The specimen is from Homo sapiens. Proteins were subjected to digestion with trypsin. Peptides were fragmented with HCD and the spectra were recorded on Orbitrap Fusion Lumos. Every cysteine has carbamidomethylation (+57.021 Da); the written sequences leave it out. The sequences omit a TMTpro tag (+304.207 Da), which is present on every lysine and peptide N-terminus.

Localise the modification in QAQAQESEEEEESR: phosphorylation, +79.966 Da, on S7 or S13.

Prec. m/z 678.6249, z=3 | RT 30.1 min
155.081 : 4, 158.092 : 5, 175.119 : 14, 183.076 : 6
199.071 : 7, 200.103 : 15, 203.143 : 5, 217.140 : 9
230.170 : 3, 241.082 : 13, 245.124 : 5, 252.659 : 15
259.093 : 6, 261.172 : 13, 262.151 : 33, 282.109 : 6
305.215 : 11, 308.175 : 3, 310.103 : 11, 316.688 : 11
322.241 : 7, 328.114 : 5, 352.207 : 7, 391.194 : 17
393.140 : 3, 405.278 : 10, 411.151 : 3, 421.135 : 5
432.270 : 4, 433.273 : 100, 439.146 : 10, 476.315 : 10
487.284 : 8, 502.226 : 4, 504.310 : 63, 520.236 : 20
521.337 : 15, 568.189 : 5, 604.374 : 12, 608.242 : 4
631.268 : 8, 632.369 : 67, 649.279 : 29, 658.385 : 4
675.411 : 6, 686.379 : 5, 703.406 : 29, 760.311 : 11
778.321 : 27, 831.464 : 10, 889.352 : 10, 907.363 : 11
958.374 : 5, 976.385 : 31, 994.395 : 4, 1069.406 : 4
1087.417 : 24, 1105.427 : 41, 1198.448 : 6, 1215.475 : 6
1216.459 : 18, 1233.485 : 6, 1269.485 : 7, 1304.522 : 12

Checked against y(2) at 262.151, y(5) at 649.279 and y(6) at 778.321: S7 fits, no fit for S13. The modified site is S7, giving QAQAQES(+79.97)EEEEESR.

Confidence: 0.99
Annotated peaks:
158.09	y(1)-NH3
175.12	y(1)
200.10	int AQ
241.08	int EE-H2O
245.12	y(2)-NH3
259.09	int EE
262.15	y(2)
305.22	whole tag
391.19	y(3)
405.28	a(1)
433.27	b(1)
476.32	a(2)
487.28	b(2)-NH3
502.23	y(4)-H2O
504.31	b(2)
520.24	y(4)
604.37	a(3)
631.27	y(5)-H2O
632.37	b(3)
649.28	y(5)
675.41	a(4)
686.38	b(4)-NH3
703.41	b(4)
760.31	y(6)-H2O
778.32	y(6)
831.46	b(5)
889.35	y(7)-H2O
907.36	y(7)
976.39	y(8)-H3PO4
1105.43	y(9)-H3PO4
1233.49	y(10)-H3PO4
1304.52	y(11)-H3PO4